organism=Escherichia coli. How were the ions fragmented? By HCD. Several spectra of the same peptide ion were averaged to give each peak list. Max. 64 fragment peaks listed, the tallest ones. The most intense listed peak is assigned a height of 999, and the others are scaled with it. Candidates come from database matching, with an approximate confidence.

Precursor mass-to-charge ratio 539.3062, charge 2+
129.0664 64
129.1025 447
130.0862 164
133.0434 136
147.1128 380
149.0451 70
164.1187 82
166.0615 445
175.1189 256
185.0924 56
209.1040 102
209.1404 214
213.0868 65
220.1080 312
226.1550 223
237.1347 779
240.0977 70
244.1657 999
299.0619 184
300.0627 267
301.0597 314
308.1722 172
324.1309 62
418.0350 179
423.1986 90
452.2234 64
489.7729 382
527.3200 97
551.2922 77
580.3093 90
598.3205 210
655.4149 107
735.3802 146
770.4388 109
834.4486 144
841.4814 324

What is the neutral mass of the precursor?
Evaluating 2 × (m/z − 1.00728) gives 1076.598 Da.

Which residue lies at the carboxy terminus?
It is lysine (K).

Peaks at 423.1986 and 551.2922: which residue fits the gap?
A gap of 128.0936 fits lysine (K), residue mass 128.0950.

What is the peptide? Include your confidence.
VHADKPSVPK [99%]

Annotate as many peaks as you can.
244.1657 (y2) | 237.1347 (b2) | 129.1025 (y1-H2O) | 489.7729 (y9^2) | 147.1128 (y1) | 841.4814 (y8) | 226.1550 (y2-H2O) | 209.1404 (a2) | 308.1722 (b3) | 130.0862 (y1-NH3) | 735.3802 (b7) | 834.4486 (b8) | 770.4388 (y7) | 655.4149 (y6) | 209.1040 (internal-HA) | 527.3200 (y5) | 423.1986 (b4) | 551.2922 (b5) | 452.2234 (internal-HADK) | 324.1309 (internal-HAD) | 185.0924 (internal-PS)

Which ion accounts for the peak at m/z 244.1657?
The identity of the m/z 244.1657 peak is y2: the last 2 residues (PK), charge 1+.

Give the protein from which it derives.
Iron-sulfur cluster repair protein YtfE (ytfE, P69506), residues 104 to 113.